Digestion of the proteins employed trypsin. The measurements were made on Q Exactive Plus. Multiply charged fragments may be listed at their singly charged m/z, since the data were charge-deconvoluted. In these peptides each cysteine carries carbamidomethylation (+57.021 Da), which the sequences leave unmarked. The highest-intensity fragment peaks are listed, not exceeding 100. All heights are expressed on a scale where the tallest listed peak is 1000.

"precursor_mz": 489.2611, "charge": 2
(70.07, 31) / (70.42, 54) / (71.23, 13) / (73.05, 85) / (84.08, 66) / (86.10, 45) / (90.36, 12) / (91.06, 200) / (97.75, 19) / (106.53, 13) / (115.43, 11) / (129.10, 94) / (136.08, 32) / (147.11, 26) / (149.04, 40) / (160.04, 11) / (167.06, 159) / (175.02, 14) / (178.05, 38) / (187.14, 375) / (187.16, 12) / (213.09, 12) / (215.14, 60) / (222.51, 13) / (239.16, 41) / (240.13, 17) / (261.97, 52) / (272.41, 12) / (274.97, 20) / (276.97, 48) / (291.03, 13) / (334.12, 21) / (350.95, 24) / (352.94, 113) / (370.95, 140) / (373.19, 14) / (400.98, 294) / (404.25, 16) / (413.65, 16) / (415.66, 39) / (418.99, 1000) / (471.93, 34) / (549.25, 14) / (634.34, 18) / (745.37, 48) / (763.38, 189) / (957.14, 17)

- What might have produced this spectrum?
  TIETEKEK (confidence 98%)

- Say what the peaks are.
  147.11 → y1+
404.25 → y3+
634.34 → y5+
763.38 → y6+
215.14 → b2+
129.10 → y1-H2O+
745.37 → y6-H2O+
373.19 → y6-H2O++
187.14 → a2+
84.08 → Imm-K-NH3
86.10 → Imm-L/I

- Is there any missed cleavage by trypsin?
  Yes, 1: after K6.

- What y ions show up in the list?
  y1, y3, y5 and y6.